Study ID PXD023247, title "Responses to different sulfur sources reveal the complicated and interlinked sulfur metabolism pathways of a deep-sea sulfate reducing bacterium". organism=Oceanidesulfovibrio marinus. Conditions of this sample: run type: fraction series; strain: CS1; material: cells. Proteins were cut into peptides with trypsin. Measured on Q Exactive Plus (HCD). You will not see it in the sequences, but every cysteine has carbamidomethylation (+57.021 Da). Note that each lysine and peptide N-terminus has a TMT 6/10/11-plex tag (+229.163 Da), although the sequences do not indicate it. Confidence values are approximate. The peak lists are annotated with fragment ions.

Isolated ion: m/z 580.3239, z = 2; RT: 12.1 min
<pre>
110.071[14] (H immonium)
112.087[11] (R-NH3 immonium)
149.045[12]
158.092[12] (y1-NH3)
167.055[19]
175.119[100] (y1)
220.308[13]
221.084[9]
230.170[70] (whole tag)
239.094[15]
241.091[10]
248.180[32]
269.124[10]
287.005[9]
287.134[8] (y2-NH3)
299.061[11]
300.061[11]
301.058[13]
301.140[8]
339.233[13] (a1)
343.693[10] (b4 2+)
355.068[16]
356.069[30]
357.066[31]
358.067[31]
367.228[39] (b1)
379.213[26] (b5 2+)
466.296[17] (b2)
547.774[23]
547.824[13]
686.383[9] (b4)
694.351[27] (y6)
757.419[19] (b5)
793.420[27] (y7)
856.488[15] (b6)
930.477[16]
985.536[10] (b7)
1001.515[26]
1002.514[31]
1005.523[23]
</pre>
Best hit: HVGYAVER (very strong, 99%)
Modifications: only the fixed ones; Calculated monoisotopic mass: 1158.6348 Da; Matched intensity: 51%; Protein match: WD40 repeat domain-containing protein (DQK91_09075, A0A6P1ZGB4); Protein positions: 363-370; Precursor neutral mass: 1158.633 Da; Residues the ladder does not order: G3-Y4